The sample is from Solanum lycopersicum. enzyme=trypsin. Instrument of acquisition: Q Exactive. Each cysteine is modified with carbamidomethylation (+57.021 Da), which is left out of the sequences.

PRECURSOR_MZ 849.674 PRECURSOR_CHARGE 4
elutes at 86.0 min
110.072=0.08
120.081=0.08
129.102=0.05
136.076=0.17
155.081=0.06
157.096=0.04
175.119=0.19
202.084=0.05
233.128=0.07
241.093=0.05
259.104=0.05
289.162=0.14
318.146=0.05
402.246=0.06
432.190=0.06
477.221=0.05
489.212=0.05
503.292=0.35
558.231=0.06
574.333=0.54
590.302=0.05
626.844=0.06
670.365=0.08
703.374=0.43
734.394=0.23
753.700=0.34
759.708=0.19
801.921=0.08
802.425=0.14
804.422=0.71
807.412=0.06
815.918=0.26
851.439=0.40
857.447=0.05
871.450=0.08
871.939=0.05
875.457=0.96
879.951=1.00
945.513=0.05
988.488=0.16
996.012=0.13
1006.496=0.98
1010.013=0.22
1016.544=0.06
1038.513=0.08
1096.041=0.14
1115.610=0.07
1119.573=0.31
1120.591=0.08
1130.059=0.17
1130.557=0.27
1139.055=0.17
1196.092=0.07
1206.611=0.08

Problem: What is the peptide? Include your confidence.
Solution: NPQHLLLEAVHSAGYAGPYGNSLMATEATINR (confidence 0.99)

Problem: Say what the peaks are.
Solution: y1 at 175.119, y2 at 289.162, y3 at 402.246, y4 at 503.292, y5 at 574.333, y6 at 703.374, y7 at 804.422, y8 at 875.457, y9 at 1006.496, y10 at 1119.573, y11 at 1206.611, b4 at 477.221, b5 at 590.302, b8 at 945.513, b9 at 1016.544, b10 at 1115.610, b11 2+ at 626.844, b12 2+ at 670.365, b14 2+ at 734.394, b15 2+ at 815.918, b16 2+ at 851.439, b17 2+ at 879.951, b19 2+ at 1010.013, b20 2+ at 1038.513, b22 2+ at 1139.055, b22 3+ at 759.708, y8-H2O at 857.447, y9-H2O at 988.488, b15-NH3 2+ at 807.412, b22-H2O 2+ at 1130.059, b22-NH3 2+ at 1130.557, int. GP at 155.081, int. NS at 202.084, int. GNS-H2O at 241.093, int. GNS at 259.104, int. GPY at 318.146, int. PYGN at 432.190, imm(H) at 110.072, imm(Y) at 136.076

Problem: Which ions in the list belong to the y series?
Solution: y1, y2, y3, y4, y5, y6, y7, y8, y9, y10 and y11.

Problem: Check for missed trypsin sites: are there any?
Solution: Zero.

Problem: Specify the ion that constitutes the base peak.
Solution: Assignment for m/z 879.951: b17 2+, i.e. the first 17 residues (NPQHLLLEAVHSAGYAG), charge 2+.

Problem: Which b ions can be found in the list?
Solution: b4, b5, b8, b9, b10, b11, b12, b14, b15, b16, b17, b19, b20 and b22.